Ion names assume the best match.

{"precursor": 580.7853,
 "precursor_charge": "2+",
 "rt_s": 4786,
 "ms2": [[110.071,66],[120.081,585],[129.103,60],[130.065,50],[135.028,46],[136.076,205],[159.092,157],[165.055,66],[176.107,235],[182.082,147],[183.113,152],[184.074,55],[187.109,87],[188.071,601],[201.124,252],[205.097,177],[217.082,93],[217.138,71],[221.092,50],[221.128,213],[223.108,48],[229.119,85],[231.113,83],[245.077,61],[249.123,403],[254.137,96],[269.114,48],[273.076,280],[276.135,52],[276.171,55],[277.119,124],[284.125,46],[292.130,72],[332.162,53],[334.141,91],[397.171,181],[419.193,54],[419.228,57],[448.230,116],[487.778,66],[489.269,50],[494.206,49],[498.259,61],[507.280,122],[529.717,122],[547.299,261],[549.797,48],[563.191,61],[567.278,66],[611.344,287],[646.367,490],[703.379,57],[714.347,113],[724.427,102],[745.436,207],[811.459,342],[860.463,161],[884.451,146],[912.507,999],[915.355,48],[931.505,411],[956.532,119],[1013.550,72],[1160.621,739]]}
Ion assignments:
m/z 182.082: y1 +Y
m/z 567.278: y4 +KEQ
m/z 714.347: y5 +F
m/z 884.451: y7 +GI
m/z 277.119: b2 +FE
m/z 334.141: b3 +G
m/z 292.130: y2-H2O
m/z 249.123: a2
m/z 120.081: immonium F
m/z 136.076: immonium Y
First choice: FEGIFKEQY
Conf.: 99%
Close rivals: none close
Modifications: none
Elemental formula: C56H77N11O16
Theoretical neutral mass: 1159.5550 Da
Mass error: +0.9 ppm
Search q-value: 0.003
Source protein: Pre-mRNA-splicing factor CWC22 homolog (CWC22, Q9HCG8)
Residues: 525-533
Protein's organism: Homo sapiens
Residues whose order the peaks leave open: F1-E2, K6-Q8
Likely co-fragmented peptide: FTTSILRHW, 2+, precursor 580.81. Ions: y1 205.097, y3 498.259, y4 611.344, y5 724.427, y6 811.459, y7 912.507, b8 956.532, y8 1013.550

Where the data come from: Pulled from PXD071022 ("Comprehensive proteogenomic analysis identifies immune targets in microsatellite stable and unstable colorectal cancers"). Sample from Homo sapiens. Experimental condition: material: primary tumor tissue (large intestine); clinical group: colorectal adenocarcinoma; extract: HLA class I peptides (W6/32 immunoprecipitation). The analysis was done without digesting the sample with a protease. The peptides were measured on Orbitrap Ascend.